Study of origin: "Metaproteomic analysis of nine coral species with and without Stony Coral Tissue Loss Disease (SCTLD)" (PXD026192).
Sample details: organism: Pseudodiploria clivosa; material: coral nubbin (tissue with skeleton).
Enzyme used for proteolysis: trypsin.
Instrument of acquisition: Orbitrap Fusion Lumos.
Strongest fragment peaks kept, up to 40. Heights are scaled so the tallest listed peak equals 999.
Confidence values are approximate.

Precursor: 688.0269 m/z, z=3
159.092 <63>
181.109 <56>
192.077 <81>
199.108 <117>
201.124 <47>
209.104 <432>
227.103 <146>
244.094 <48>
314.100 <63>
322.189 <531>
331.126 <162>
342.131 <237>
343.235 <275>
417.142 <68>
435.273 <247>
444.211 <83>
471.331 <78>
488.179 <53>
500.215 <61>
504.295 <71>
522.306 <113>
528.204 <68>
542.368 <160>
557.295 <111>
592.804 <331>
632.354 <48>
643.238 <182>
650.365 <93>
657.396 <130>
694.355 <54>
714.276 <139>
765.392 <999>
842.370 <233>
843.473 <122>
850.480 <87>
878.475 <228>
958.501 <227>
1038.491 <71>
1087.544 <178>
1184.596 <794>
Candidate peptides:
1. AHLLSQEIPDDWDAKPVK - 0.99
Chemical formula: C93H144N24O29 | Precursor error: +2.8 ppm | Backbone bonds with an ion: 11 of 17 | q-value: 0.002 | Observed mass: 2061.059 Da | Residues the ladder does not order: A1-H2, E7-D10, P16-K18
Peaks accounted for: y_3+ at 343.235; y_4+ at 471.331; y_5+ at 542.368; y_6+ at 657.396; y_7+ at 843.473; y_8+ at 958.501; b_2+ at 209.104; b_3+ at 322.189; b_4+ at 435.273; b_5+ at 522.306; b_6+ at 650.365; b_5-H2O+ at 504.295; b_6-H2O+ at 632.354; b_10-NH3+ at 1087.544; a_2+ at 181.109; int. DDW at 417.142; int. DWDA at 488.179; Imm-W at 159.092